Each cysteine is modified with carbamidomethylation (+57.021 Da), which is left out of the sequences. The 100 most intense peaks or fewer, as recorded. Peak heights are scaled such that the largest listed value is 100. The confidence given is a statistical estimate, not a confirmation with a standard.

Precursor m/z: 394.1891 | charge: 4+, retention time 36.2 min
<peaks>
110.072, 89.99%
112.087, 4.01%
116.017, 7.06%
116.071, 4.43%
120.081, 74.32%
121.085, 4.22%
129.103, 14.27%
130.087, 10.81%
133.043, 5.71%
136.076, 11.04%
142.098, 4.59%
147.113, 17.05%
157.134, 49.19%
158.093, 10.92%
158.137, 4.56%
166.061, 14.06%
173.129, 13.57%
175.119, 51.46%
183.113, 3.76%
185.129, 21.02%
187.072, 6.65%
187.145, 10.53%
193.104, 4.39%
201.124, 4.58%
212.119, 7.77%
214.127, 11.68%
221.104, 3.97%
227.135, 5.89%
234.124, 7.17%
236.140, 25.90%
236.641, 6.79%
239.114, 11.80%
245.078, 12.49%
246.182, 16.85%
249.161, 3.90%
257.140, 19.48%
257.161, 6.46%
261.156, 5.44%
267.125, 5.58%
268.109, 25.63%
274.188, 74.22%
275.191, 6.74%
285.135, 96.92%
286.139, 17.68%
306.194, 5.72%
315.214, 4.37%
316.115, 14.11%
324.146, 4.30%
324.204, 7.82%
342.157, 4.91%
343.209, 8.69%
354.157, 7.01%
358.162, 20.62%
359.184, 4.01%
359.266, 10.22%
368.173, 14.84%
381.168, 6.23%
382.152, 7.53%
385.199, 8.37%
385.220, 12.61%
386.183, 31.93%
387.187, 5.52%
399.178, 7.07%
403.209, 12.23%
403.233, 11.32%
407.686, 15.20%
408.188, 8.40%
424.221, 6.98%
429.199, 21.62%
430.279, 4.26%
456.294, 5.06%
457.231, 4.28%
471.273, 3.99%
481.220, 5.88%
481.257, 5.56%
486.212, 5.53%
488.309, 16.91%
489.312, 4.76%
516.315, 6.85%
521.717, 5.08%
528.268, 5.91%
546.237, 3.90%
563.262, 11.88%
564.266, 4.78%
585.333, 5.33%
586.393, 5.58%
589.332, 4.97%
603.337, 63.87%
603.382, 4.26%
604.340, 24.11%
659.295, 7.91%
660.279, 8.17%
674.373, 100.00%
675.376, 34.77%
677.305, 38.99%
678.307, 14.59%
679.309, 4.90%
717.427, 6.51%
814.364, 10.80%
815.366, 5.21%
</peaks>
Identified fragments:
m/z 110.072: immonium H
m/z 112.087: immonium R-17
m/z 120.081: immonium F
m/z 121.085: immonium F 13C
m/z 133.043: immonium C(cam)
m/z 158.093: y1-17
m/z 175.119: y1
m/z 221.104: internal HT-18
m/z 239.114: internal HT
m/z 257.140: a2
m/z 257.161: y2-17
m/z 267.125: b2-18
m/z 274.188: y2
m/z 275.191: y2 13C
m/z 285.135: b2
m/z 286.139: b2 13C
m/z 368.173: b3-18
m/z 385.220: y3-18
m/z 386.183: b3
m/z 387.187: b3 13C
m/z 399.178: internal NFH
m/z 403.233: y3
m/z 407.686: y6^2
m/z 408.188: y6^2 13C
m/z 481.220: y7^2
m/z 481.257: b4-18
m/z 546.237: y4-17
m/z 563.262: y4
m/z 564.266: y4 13C
m/z 659.295: y5-18
m/z 660.279: y5-17
m/z 677.305: y5
m/z 678.307: y5 13C
m/z 679.309: y5 13C2
m/z 814.364: y6
m/z 815.366: y6 13C
Candidate sequences:
1) FHTINFHNCEVR: secure, 99%
Modifications: only the fixed ones | Formula: C69H100N22O19S | Calculated monoisotopic mass: 1572.7256 Da | Precursor error: +1.1 ppm | Bond coverage: 9 of 11 | From protein: Heterogeneous nuclear ribonucleoprotein A3 (hnrnpa3, A0A8C4DTD7) | Organism: Dicentrarchus labrax | Precursor neutral mass: 1572.727 Da
Looks chimeric with: LADELVK (2+), giving y1 147.113, b2 185.129, y2 246.182, y3 359.266, b4 429.199, y4 488.309, y5 603.337, y6 674.373

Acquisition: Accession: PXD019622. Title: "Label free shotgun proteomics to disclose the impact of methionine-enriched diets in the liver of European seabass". Species: Dicentrarchus labrax. Conditions of this sample: material: liver; time: 85 days of feeding. Enzymatic digestion was performed using trypsin. Tandem mass spectra were obtained on Q Exactive.